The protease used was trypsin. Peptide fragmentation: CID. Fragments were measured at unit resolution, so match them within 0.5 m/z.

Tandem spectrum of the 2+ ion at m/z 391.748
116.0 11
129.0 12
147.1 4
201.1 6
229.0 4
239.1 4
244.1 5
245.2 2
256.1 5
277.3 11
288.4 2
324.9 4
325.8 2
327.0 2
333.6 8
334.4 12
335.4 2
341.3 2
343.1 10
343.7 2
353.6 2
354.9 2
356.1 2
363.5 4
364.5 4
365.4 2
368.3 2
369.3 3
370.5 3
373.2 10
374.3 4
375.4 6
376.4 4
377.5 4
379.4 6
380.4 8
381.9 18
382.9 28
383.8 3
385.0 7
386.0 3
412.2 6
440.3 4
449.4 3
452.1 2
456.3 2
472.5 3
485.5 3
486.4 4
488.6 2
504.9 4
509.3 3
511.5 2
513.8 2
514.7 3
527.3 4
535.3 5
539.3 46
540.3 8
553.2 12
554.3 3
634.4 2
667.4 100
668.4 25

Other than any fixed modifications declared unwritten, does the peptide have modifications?
No.

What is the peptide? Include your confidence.
VRPSVKP 95%

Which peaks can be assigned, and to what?
116.0 = y1; 239.1 = b2-NH3; 244.1 = y2; 256.1 = b2; 334.4 = b6++; 343.1 = y3; 382.9 = prec-H2O++; 440.3 = b4; 509.3 = y5-H2O; 527.3 = y5; 539.3 = b5; 540.3 = b5 isotope; 667.4 = b6; 668.4 = b6 isotope

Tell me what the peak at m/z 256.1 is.
Peak m/z 256.1 -> b2: the first 2 residues (VR), charge 1+.